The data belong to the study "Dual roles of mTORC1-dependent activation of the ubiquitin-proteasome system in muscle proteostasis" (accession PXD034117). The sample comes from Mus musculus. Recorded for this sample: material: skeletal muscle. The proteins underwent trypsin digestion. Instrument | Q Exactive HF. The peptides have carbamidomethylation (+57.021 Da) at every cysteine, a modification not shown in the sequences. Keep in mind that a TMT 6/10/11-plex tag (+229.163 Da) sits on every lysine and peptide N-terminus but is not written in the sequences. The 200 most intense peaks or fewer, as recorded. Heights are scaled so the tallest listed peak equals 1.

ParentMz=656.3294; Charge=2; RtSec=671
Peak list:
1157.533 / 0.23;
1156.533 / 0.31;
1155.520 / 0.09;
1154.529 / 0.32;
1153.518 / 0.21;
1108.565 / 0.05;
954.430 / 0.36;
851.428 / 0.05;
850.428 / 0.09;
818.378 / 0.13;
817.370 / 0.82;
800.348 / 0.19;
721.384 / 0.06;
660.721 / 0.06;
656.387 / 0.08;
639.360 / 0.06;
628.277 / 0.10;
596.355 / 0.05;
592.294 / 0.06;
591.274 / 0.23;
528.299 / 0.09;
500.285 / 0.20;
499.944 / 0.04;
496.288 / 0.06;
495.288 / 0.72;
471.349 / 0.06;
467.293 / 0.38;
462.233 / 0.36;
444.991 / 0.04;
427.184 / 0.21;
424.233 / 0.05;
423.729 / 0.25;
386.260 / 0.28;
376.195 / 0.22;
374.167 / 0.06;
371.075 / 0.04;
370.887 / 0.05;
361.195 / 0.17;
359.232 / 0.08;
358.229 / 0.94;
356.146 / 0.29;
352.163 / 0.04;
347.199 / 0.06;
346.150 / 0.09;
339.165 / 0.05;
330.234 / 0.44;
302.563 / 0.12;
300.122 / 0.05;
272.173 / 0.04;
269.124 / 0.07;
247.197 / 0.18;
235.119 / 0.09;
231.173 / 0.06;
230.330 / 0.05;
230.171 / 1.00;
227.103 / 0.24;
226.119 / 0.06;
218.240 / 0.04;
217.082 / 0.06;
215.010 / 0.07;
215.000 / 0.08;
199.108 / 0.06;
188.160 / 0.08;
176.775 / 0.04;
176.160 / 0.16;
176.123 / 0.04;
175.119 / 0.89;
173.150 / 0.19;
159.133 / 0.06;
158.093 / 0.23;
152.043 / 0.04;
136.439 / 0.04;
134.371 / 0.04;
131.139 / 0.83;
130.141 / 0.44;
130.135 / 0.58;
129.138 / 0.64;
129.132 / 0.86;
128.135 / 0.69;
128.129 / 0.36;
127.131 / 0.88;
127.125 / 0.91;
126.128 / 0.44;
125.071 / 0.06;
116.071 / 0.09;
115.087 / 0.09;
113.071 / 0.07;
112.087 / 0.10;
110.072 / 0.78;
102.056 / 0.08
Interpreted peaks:
175.119 → y1 +R
462.233 → y4 +ASE
591.274 → y5 +E
817.370 → y7 +PE
954.430 → y8 +H
358.229 → b1 +Q
495.288 → b2 +H
721.384 → b4 +PE
361.195 → b4^2
850.428 → b5 +E
158.093 → y1-NH3
374.167 → y3-NH3
800.348 → y7-NH3
330.234 → a1
467.293 → a2
199.108 → int PE-CO
217.082 → int SE
227.103 → int PE
235.119 → int HP
356.146 → int PEE
427.184 → int PEEA
102.056 → imm. E
110.072 → imm. H
112.087 → imm. R-NH3
230.171 → cleaved tag
126.128 → reporter
127.125 → reporter
127.131 → reporter
128.129 → reporter
128.135 → reporter
129.132 → reporter
129.138 → reporter
130.135 → reporter
130.141 → reporter
131.139 → reporter
176.123 → y1 M+1
231.173 → cleaved tag M+1
359.232 → b1 M+1
496.288 → b2 M+1
818.378 → y7 M+1
851.428 → b5 M+1
Peptide: QHPEEASER
Confidence in the match: 98%
Molecular formula: C51[13C]4H87N16[15N]O20; Precursor mass error: +1.9 ppm; Matched intensity: 77%; Bond coverage: 5 of 8; From protein: Tight junction protein 1 (Tjp1, P39447); Protein's organism: Mus musculus; Residues whose order the peaks leave open: P3-E4, A6-E8